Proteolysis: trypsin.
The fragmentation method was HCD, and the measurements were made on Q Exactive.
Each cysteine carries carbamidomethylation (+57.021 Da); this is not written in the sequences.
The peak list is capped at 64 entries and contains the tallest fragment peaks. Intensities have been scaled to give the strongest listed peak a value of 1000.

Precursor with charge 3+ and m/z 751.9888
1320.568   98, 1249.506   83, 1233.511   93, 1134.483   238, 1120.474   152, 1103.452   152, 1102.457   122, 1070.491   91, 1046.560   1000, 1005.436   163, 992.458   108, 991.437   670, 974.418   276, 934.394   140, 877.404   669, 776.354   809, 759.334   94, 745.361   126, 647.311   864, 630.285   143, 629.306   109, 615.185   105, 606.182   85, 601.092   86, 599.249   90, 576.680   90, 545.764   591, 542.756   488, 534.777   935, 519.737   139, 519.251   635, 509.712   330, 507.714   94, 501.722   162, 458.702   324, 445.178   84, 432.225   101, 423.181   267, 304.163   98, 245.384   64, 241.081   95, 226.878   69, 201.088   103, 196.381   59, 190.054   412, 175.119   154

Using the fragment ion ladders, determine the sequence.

Converting the precursor at m/z 751.9888 (3+) to neutral mass gives 2252.945 Da.

y ions in order from the C-terminus, measured from water plus a proton (19.018):
y1 175.119: +156.101 = R
y2 304.163: +129.044 = E
y3 432.225: +128.062 = Q
y4 519.251: +87.026 = S
y5 647.311: +128.060 = Q
y6 776.354: +129.043 = E
y7 877.404: +101.050 = T
y8 991.437: +114.033 = N
y9 1120.474: +129.037 = E
y11 1320.568: +200.094 = a mass that would fit A + E
Gap from the last y ion to MH+: 933.38 = an open gap

b ladder (N-terminus first), start = proton (1.007):
b1 190.054: +189.047 = M(+15.99) with the terminal +42.01
b 934.394: +744.340 = an open gap
b 1005.436: +71.042 = A
b 1134.483: +129.047 = E

What the steps support is [+42.0106]-M[+15.9949]<gap 744.340>AEENTEQSQER; they leave the rest open.

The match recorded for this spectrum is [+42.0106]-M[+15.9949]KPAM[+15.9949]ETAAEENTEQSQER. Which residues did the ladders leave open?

KPAM[+15.9949]ETA weighs 744.348, for the gap of 744.340.
Total: 2252.953 Da calculated, 2252.945 Da from the precursor.

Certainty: near certain
Fragment annotation: 175.119: y1, 190.054: b1, 201.088: int(AE), 304.163: y2, 423.181: b7-H2O++, 432.225: y3, 445.178: int(PAM[+15.9949]E), 458.702: b8-H2O++, 519.251: y4, 629.306: y5-H2O, 630.285: y5-NH3, 647.311: y5, 759.334: y6-NH3, 776.354: y6, 877.404: y7, 934.394: b8, 974.418: y8-NH3, 991.437: y8, 1005.436: b9, 1103.452: y9-NH3, 1120.474: y9, 1134.483: b10, 1320.568: y11